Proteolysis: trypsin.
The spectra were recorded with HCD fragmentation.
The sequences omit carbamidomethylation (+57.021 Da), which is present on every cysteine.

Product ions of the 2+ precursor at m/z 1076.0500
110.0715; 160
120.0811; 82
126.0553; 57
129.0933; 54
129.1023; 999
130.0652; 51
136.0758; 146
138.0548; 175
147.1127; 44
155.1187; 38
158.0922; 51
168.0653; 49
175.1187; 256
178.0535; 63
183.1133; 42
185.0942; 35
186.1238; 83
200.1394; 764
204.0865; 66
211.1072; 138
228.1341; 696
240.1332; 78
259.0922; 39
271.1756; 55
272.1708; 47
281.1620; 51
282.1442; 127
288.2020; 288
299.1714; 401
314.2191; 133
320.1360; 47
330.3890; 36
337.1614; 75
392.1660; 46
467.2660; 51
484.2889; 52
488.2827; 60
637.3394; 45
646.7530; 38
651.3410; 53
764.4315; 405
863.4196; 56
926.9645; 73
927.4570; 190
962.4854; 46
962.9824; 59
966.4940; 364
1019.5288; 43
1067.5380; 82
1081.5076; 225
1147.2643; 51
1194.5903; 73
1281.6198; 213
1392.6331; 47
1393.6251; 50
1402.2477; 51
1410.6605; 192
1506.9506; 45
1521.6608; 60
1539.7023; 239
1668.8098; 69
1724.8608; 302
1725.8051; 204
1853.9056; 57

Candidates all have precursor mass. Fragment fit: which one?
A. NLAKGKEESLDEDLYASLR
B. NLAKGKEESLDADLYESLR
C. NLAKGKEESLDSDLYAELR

Select C (NLAKGKEESLDSDLYAELR). Matches among the b and y ions: 14 for A, 14 for B and 17 for C.

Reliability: firm, 99%
Annotated peaks:
- y1, 175.1187
- y2, 288.2020
- y4, 488.2827
- y5, 651.3410
- y6, 764.4315
- y8, 966.4940
- y9, 1081.5076
- y10, 1194.5903
- y11, 1281.6198
- y12, 1410.6605
- y13, 1539.7023
- y15, 1724.8608
- y16^2, 926.9645
- y17^2, 962.4854
- b2, 228.1341
- b3, 299.1714
- b5, 484.2889
- y1-NH3, 158.0922
- y12-NH3, 1393.6251
- b2-NH3, 211.1072
- b3-H2O, 281.1620
- b3-NH3, 282.1442
- b5-NH3, 467.2660
- a2, 200.1394
- a3, 271.1756
- precursor-NH3^2, 1067.5380
- internal KG, 186.1238
- internal EE, 259.0922
- internal KGK, 314.2191
- immonium Y, 136.0758
- y17^2 13C, 962.9824